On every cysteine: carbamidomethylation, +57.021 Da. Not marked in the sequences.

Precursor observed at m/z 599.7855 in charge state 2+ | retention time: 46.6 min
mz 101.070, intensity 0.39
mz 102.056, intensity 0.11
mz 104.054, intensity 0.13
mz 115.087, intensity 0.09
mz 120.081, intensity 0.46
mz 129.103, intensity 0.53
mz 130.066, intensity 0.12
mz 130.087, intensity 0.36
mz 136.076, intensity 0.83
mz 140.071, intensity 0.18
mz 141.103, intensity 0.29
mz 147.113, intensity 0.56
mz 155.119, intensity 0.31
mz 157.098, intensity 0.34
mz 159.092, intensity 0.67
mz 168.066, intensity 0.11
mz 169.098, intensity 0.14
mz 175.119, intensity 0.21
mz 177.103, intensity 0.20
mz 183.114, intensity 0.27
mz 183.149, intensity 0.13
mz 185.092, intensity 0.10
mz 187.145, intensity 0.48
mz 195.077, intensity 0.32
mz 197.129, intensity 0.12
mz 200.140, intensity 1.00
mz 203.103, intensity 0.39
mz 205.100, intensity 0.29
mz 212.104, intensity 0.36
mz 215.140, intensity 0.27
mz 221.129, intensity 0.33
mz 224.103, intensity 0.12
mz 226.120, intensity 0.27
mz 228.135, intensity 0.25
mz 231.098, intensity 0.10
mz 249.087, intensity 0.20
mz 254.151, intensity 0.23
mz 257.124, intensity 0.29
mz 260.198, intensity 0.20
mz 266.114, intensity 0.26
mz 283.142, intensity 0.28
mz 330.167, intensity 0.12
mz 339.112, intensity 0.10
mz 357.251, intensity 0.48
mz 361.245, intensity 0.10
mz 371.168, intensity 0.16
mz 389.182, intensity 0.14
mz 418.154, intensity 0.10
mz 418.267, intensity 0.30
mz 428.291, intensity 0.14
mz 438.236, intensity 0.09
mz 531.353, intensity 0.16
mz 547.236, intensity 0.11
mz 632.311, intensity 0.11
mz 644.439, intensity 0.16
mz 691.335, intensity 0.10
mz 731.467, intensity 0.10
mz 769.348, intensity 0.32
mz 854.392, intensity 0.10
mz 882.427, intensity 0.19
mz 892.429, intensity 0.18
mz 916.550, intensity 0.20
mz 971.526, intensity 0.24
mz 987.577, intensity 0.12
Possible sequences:
#1 TEWACLYQK 90%
Matched intensity: 26% | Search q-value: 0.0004 | Protein match: protein-glutamate O-methyltransferase (HMPREF9195_01479, A0AA87NST8) | Stretches of unproven order: T1-E2, W3-L6, Y7-Q8
Fragment ions: 101.070 -> immonium Q, 102.056 -> immonium E, 129.103 -> y1-H2O, 130.087 -> y1-NH3, 136.076 -> immonium Y, 147.113 -> y1, 159.092 -> immonium W, 203.103 -> a2, 231.098 -> b2, 389.182 -> a3, 438.236 -> y3
Apparently also in the isolation window: NPANASLLGTLK, 2+, precursor 599.85. Ions: 212.104 -> b2, 260.198 -> y2, 283.142 -> b3, 361.245 -> y3, 418.267 -> y4, 531.353 -> y5, 731.467 -> y7, 916.550 -> y9, 987.577 -> y10

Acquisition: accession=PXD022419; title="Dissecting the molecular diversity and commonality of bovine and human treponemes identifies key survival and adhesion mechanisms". Sample details: organism: Treponema sp. T19; material: cell pellet. The protease here was trypsin. Instrument of acquisition: Q Exactive.